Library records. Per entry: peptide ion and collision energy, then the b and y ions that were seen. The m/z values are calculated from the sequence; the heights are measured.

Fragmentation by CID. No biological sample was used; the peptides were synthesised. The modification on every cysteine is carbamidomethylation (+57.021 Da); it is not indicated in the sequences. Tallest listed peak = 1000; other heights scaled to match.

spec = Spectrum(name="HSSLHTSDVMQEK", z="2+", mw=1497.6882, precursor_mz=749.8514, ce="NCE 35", peakList=[(225.098,121,"b2"),(276.155,91,"y2"),(312.130,45,"b3"),(404.214,91,"y3"),(425.214,182,"b4"),(433.194,45,"b8^2"),(469.218,30,"y8^2"),(482.728,76,"b9^2"),(535.254,318,"y4"),(537.748,91,"y9^2"),(548.248,76,"b10^2"),(562.273,288,"b5"),(594.290,45,"y10^2"),(612.277,242,"b11^2"),(634.323,1000,"y5"),(637.806,151,"y11^2"),(663.321,273,"b6"),(676.799,561,"b12^2"),(681.322,803,"y12^2"),(836.382,409,"y7"),(865.380,727,"b8"),(937.430,864,"y8"),(964.448,333,"b9"),(1074.488,894,"y9"),(1095.489,379,"b10"),(1187.573,318,"y10"),(1223.547,288,"b11"),(1274.604,758,"y11"),(1352.590,151,"b12"),(1361.637,167,"y12")])

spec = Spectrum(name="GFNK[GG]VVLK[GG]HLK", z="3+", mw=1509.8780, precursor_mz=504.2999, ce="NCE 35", peakList=[(205.097,50,"b2"),(260.197,40,"y2"),(281.143,10,"b4^2"),(319.140,20,"b3"),(320.200,40,"y4^2"),(330.677,20,"b5^2"),(376.742,100,"y5^2"),(380.211,30,"b6^2"),(397.256,60,"y3"),(426.277,1000,"y6^2"),(436.753,150,"b7^2"),(475.811,100,"y7^2"),(557.822,30,"b8^2"),(561.278,40,"b4"),(596.880,160,"y8^2"),(626.351,100,"b9^2"),(639.394,110,"y4"),(653.901,730,"y9^2"),(660.346,100,"b5"),(682.893,180,"b10^2"),(727.436,20,"y10^2"),(752.478,120,"y5"),(759.415,50,"b6"),(851.546,40,"y6"),(872.499,20,"b7"),(950.615,10,"y7")])

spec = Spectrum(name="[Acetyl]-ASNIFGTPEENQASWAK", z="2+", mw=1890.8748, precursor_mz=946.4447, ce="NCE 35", peakList=[(315.130,90,"b3"),(404.229,40,"y3"),(428.214,370,"b4"),(467.225,10,"y8^2"),(491.261,70,"y4"),(562.298,50,"y5"),(575.282,210,"b5"),(632.304,70,"b6"),(659.307,10,"y12^2"),(690.357,40,"y6"),(732.841,40,"y13^2"),(733.352,430,"b7"),(789.383,50,"y14^2"),(804.400,90,"y7"),(846.405,70,"y15^2"),(889.921,270,"y16^2"),(933.442,30,"y8"),(1062.485,20,"y9"),(1088.490,30,"b10"),(1159.538,1000,"y10"),(1202.532,40,"b11"),(1260.585,90,"y11"),(1317.607,260,"y12"),(1330.591,20,"b12"),(1401.628,40,"b13"),(1464.675,140,"y13"),(1488.660,30,"b14"),(1745.777,20,"b16")])

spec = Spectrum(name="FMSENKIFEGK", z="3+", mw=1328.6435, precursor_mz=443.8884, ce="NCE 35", peakList=[(204.134,50,"y2"),(279.116,70,"b2"),(418.237,70,"y7^2"),(480.245,40,"y4"),(526.275,1000,"y9^2"),(592.276,190,"b10^2"),(593.329,20,"y5"),(737.329,10,"b6")])

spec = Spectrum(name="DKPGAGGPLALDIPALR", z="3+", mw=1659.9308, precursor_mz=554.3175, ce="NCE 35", peakList=[(228.650,90,"y4^2"),(244.129,70,"b2"),(285.192,30,"y5^2"),(340.672,20,"b8^2"),(342.706,20,"y6^2"),(359.240,30,"y3"),(397.214,20,"b9^2"),(399.248,90,"y7^2"),(432.732,170,"b10^2"),(434.766,20,"y8^2"),(456.293,1000,"y4"),(469.241,20,"b5"),(489.274,200,"b11^2"),(526.262,10,"b6"),(539.835,20,"y10^2"),(546.788,150,"b12^2"),(568.345,10,"y11^2"),(569.377,190,"y5"),(583.283,10,"b7"),(603.330,210,"b13^2"),(651.856,10,"b14^2"),(684.404,520,"y6"),(709.412,170,"y15^2"),(743.917,30,"b16^2"),(793.420,50,"b9"),(797.488,120,"y7"),(864.457,130,"b10"),(868.525,40,"y8"),(977.541,10,"b11"),(1078.662,40,"y10"),(1092.568,50,"b12"),(1205.652,20,"b13")])

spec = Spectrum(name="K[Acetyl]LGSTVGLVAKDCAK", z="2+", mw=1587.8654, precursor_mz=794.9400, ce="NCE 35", peakList=[(284.197,130,"b2"),(341.218,210,"b3"),(378.181,220,"y3"),(399.740,10,"b8^2"),(428.250,40,"b4"),(449.274,20,"b9^2"),(452.750,20,"y8^2"),(481.260,30,"y9^2"),(484.792,10,"b10^2"),(493.208,350,"y4"),(529.298,40,"b5"),(530.795,30,"y10^2"),(548.840,20,"b11^2"),(581.318,20,"y11^2"),(606.353,30,"b12^2"),(621.302,270,"y5"),(624.834,70,"y12^2"),(628.366,80,"b6"),(653.345,340,"y13^2"),(685.388,40,"b7"),(686.369,40,"b13^2"),(692.340,640,"y6"),(709.887,210,"y14^2"),(721.887,60,"b14^2"),(897.540,80,"b9"),(904.492,150,"y8"),(961.514,1000,"y9"),(968.578,40,"b10"),(1060.582,360,"y10"),(1096.672,60,"b11"),(1161.630,280,"y11"),(1211.699,220,"b12"),(1248.662,90,"y12"),(1305.683,490,"y13"),(1371.730,50,"b13"),(1418.767,20,"y14"),(1442.767,80,"b14")])

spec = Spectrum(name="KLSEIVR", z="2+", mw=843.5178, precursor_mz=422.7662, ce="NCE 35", peakList=[(175.119,50,"y1"),(242.186,83,"b2"),(274.187,33,"y2"),(387.271,100,"y3"),(516.314,50,"y4"),(603.346,1000,"y5"),(670.413,50,"b6"),(716.430,783,"y6")])

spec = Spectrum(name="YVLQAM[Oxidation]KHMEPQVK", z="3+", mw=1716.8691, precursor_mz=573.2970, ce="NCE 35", peakList=[(187.624,10,"y3^2"),(236.150,30,"y4^2"),(246.181,20,"y2"),(263.139,100,"b2"),(376.223,20,"b3"),(434.721,20,"y7^2"),(471.293,120,"y4"),(494.258,20,"b8^2"),(498.768,20,"y8^2"),(504.282,20,"b4"),(559.778,20,"b9^2"),(600.335,30,"y5"),(607.805,150,"y10^2"),(624.299,60,"b10^2"),(671.834,110,"y11^2"),(672.826,40,"b11^2"),(722.354,20,"b6"),(728.376,1000,"y12^2"),(731.376,60,"y6"),(736.855,50,"b12^2"),(777.910,50,"y13^2"),(786.389,80,"b13^2"),(868.435,40,"y7")])

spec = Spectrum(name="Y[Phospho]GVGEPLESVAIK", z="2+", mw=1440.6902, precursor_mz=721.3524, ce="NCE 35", peakList=[(260.197,10,"y2"),(301.058,40,"b2"),(331.234,50,"y3"),(400.127,90,"b3"),(428.761,10,"y8^2"),(430.302,50,"y4"),(457.148,50,"b4"),(517.334,80,"y5"),(571.327,50,"y11^2"),(586.191,280,"b5"),(599.838,20,"y12^2"),(646.377,50,"y6"),(759.461,10,"y7"),(796.328,40,"b7"),(856.514,1000,"y8"),(925.370,60,"b8"),(985.556,100,"y9"),(1012.402,20,"b9"),(1042.578,340,"y10"),(1111.471,50,"b10"),(1182.508,30,"b11"),(1295.592,80,"b12")])

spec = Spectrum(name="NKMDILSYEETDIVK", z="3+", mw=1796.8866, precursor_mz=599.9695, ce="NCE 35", peakList=[(243.145,70,"b2"),(245.110,20,"b4^2"),(246.181,140,"y2"),(288.174,50,"y5^2"),(352.695,60,"y6^2"),(358.194,370,"b6^2"),(359.265,130,"y3"),(374.186,90,"b3"),(401.710,120,"b7^2"),(417.216,150,"y7^2"),(474.292,570,"y4"),(483.242,270,"b8^2"),(489.213,150,"b4"),(498.748,610,"y8^2"),(542.264,740,"y9^2"),(547.763,630,"b9^2"),(575.340,730,"y5"),(602.297,20,"b5"),(612.284,160,"b10^2"),(655.348,130,"y11^2"),(662.808,320,"b11^2"),(704.383,710,"y6"),(712.861,150,"y12^2"),(715.381,520,"b6"),(720.322,180,"b12^2"),(776.864,340,"b13^2"),(778.382,180,"y13^2"),(802.413,390,"b7"),(826.398,1000,"b14^2"),(833.425,620,"y7"),(842.429,240,"y14^2"),(965.476,100,"b8"),(996.488,110,"y8"),(1083.520,120,"y9"),(1094.519,50,"b9")])

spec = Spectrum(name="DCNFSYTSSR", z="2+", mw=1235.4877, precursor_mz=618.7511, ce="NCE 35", peakList=[(175.119,40,"y1"),(262.151,100,"y2"),(276.065,270,"b2"),(349.183,200,"y3"),(390.108,130,"b3"),(450.231,460,"y4"),(481.222,40,"y8^2"),(537.176,510,"b4"),(561.238,940,"y9^2"),(613.294,190,"y5"),(624.208,10,"b5"),(700.326,1000,"y6"),(787.272,140,"b6"),(847.394,340,"y7"),(888.319,60,"b7"),(961.437,500,"y8"),(975.351,60,"b8"),(1062.383,100,"b9")])

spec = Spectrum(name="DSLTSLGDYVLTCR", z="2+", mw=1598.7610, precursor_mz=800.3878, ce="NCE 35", peakList=[(316.150,10,"b3"),(335.150,80,"y2"),(417.198,80,"b4"),(436.197,360,"y3"),(504.230,20,"b5"),(549.281,460,"y4"),(617.314,130,"b6"),(642.816,90,"y11^2"),(648.350,170,"y5"),(674.336,60,"b7"),(699.358,80,"y12^2"),(789.362,60,"b8"),(811.413,120,"y6"),(926.440,170,"y7"),(952.426,80,"b9"),(983.461,1000,"y8"),(1051.494,170,"b10"),(1096.546,200,"y9"),(1164.578,190,"b11"),(1183.578,200,"y10"),(1265.626,60,"b12"),(1284.625,80,"y11"),(1425.657,20,"b13")])

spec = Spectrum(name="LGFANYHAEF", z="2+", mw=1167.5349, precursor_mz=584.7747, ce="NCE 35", peakList=[(166.086,40,"y1"),(171.113,20,"b2"),(295.129,30,"y2"),(318.181,120,"b3"),(366.166,20,"y3"),(389.218,120,"b4"),(390.669,40,"y6^2"),(402.195,30,"b7^2"),(437.714,90,"b8^2"),(499.722,630,"y8^2"),(502.235,730,"b9^2"),(503.261,1000,"b5"),(528.233,90,"y9^2"),(666.325,250,"b6"),(780.331,460,"y6"),(803.383,110,"b7"),(851.368,500,"y7"),(874.421,200,"b8"),(998.437,240,"y8"),(1003.463,340,"b9"),(1055.458,220,"y9")])